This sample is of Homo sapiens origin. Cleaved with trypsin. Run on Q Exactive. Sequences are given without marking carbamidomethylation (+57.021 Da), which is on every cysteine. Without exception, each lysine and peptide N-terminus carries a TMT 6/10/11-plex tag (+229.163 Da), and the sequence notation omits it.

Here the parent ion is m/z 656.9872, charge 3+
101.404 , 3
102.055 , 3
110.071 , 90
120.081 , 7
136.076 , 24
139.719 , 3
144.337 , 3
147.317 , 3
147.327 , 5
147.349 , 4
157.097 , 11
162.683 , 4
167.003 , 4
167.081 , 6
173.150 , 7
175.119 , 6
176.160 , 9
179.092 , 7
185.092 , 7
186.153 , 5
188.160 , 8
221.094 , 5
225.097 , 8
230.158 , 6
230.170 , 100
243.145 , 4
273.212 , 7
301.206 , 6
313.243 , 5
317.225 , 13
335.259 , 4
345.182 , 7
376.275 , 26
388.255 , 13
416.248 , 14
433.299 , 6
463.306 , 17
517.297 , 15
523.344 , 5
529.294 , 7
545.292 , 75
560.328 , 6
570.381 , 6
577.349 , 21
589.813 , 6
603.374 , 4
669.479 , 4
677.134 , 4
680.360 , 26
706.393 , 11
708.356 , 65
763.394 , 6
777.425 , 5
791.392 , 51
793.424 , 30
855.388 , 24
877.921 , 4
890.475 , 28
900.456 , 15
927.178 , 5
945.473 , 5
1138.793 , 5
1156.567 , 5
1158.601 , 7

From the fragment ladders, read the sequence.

Precursor m/z = 656.9872, charge = 3+, neutral mass = 1967.940 Da.

y ladder (C-terminus first), start = water + proton (19.018):
y1 376.275: +357.257 = K(+229.16)
y2 463.306: +87.031 = S
y3 577.349: +114.043 = N
y4 706.393: +129.044 = E
y5 793.424: +87.031 = S
y6 890.475: +97.051 = P
What remains between the final y ion and the whole peptide (MH+)? 1078.47 = a gap, left open

We read the b series from the N-terminus, starting from a proton (1.007):
b1 416.248: +415.241 = W with the terminal +229.16
b2 545.292: +129.044 = E
b3 708.356: +163.064 = Y
b4 855.388: +147.032 = M(+15.99)

Joining the ladders at b 855.388 and y 890.475: 224.09 = possibly H + S

These steps get as far as WEYM(+15.99)[224.09 Da]PSENSK, leaving the gaps open.

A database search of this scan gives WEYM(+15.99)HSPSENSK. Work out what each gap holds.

HS accounts for the 224.09 gap (calc. 224.091).
Its calculated mass is 1967.945 Da, and the precursor gives 1967.940.

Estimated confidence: 0.99
Peak annotations: 102.055 is immonium E | 110.071 is immonium H | 136.076 is immonium Y | 157.097 is int. SP-CO | 167.081 is int. SP-H2O | 185.092 is int. SP | 225.097 is int. HS | 230.170 is cleaved tag | 345.182 is y4-NH3(2+) | 376.275 is y1 | 388.255 is a1 | 416.248 is b1 | 463.306 is y2 | 517.297 is a2 | 545.292 is b2 | 560.328 is y3-NH3 | 577.349 is y3 | 680.360 is a3 | 706.393 is y4 | 708.356 is b3 | 791.392 is b4-CH4SO | 793.424 is y5 | 855.388 is b4 | 890.475 is y6